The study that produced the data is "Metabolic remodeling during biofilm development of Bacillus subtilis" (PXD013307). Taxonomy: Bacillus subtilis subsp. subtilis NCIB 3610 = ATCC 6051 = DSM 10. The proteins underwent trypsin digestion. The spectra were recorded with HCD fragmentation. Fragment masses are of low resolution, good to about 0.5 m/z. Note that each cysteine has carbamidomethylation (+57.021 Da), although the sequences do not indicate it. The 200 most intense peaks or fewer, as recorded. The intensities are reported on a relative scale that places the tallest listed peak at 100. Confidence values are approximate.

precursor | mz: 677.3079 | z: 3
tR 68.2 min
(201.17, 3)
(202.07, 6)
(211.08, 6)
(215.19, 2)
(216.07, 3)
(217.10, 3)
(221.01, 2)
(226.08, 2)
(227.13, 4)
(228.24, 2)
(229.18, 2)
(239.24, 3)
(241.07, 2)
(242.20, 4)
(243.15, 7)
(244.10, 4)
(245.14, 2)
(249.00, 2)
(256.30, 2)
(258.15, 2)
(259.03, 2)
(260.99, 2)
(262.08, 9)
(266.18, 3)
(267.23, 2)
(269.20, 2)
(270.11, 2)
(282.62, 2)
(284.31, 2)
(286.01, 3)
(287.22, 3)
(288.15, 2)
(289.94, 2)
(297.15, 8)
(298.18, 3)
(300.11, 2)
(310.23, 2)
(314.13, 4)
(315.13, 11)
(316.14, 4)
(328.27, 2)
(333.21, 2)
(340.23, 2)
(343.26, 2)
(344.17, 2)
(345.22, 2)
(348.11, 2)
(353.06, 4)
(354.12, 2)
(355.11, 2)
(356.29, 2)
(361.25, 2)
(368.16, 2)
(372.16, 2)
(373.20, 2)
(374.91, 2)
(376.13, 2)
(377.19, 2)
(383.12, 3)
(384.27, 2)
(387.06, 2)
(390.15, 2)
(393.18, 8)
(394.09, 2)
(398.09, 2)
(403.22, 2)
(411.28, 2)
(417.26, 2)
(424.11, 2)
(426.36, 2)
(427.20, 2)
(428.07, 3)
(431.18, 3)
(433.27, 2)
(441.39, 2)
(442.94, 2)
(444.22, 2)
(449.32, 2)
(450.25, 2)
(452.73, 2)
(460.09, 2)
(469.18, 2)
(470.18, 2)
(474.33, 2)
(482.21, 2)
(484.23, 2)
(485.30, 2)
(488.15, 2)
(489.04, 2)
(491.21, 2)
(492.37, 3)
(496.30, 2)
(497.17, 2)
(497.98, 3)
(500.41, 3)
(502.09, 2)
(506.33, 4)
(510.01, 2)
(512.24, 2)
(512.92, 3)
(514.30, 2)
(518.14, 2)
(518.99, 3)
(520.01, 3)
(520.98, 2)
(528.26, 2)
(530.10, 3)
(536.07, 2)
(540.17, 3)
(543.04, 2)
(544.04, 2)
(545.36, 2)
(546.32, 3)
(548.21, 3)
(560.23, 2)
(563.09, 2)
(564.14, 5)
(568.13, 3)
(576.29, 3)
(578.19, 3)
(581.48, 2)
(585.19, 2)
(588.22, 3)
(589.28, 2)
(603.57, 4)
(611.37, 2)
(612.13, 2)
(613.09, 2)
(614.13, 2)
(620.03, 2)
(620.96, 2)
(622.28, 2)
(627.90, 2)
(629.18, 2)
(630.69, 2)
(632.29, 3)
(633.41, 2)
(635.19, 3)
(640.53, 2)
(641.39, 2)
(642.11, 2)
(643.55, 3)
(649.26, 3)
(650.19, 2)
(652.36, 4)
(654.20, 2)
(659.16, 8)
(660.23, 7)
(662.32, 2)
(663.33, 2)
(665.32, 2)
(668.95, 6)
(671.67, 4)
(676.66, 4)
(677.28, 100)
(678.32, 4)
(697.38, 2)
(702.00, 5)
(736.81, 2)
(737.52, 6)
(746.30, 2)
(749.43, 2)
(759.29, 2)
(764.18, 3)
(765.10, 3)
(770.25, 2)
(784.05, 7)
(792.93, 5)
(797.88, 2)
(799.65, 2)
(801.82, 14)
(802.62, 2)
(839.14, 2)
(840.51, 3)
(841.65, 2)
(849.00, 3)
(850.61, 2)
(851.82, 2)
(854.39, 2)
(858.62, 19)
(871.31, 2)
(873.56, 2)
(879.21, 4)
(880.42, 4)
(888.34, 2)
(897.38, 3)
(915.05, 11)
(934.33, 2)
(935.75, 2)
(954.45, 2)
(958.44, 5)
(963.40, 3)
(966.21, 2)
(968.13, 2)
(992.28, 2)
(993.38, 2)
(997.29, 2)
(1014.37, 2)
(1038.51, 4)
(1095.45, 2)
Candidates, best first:
1. NSLIEAVCELDEELMDK, carrying a sodium ion in place of a proton (+21.982 Da) at an undetermined site (prob. 90%)
From protein: Elongation factor G (fusA, P80868) | Neutral mass: 2028.902 Da
Fragment ions: 202.07 b2, 262.08 y2, 297.15 b3-18, 315.13 b3, 393.18 y3, 394.09 y3 iso1, 506.33 y4, 652.36 y10^2, 737.52 y12^2, 801.82 y13^2, 858.62 y14^2, 915.05 y15^2, 958.44 y16^2, 1038.51 b9